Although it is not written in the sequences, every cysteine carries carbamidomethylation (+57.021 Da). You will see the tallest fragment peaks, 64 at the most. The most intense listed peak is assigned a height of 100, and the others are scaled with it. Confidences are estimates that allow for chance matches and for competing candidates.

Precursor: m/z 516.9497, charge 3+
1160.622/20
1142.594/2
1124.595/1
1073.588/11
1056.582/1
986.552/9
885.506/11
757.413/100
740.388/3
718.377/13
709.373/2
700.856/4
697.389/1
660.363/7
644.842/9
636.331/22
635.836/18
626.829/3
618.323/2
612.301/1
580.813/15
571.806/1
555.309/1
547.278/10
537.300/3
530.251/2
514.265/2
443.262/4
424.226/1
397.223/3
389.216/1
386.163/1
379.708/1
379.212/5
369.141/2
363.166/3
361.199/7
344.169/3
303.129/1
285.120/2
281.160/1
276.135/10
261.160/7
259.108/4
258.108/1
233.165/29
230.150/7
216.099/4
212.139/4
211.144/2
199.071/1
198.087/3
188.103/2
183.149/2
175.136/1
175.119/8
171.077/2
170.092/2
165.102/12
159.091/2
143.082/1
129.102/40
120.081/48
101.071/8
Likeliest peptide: IFQSSTKPLWWR (confidence 99%)
Modified residues: none; Calculated mass: 1547.8249 Da; Precursor mass error: +1.5 ppm; Backbone bonds with an ion: 11 of 11; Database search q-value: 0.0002; From protein: Cytochrome c oxidase subunit 7, mitochondrial (COX7, P10174); Protein positions: 11-22; Taxon: Saccharomyces cerevisiae
Annotated peaks: 757.413 y5; 120.081 imm F; 233.165 a2; 636.331 y10-NH3²⁺; 1160.622 y9; 635.836 y10-H2O²⁺; 580.813 y9²⁺; 718.377 y11²⁺; 1073.588 y8; 885.506 y6; 276.135 int FQ; 547.278 y3; 986.552 y7; 644.842 y10²⁺; 101.071 imm Q; 175.119 y1; 261.160 b2; 361.199 y2; 230.150 int TK; 660.363 y4; 379.212 y5²⁺; 212.139 int TK-H2O; 443.262 y6²⁺; 216.099 int QS; 537.300 y8²⁺; 198.087 int QS-H2O; 740.388 y5-NH3; 344.169 y2-NH3; 397.223 int PLW; 363.166 int FQS; 188.103 int QS-CO; 183.149 int PL-CO; 709.373 y11-H2O²⁺; 285.120 int QSS-H2O; 530.251 y3-NH3; 211.144 int PL; 1142.594 y9-H2O; 159.091 imm W; 571.806 y9-H2O²⁺; 389.216 b3; 303.129 int QSS

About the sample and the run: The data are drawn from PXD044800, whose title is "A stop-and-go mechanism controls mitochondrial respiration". The sample is from Saccharomyces cerevisiae. Recorded for this sample: material: mitochondria. Peptides were generated by digestion with trypsin. Acquisition instrument: Orbitrap Exploris 480.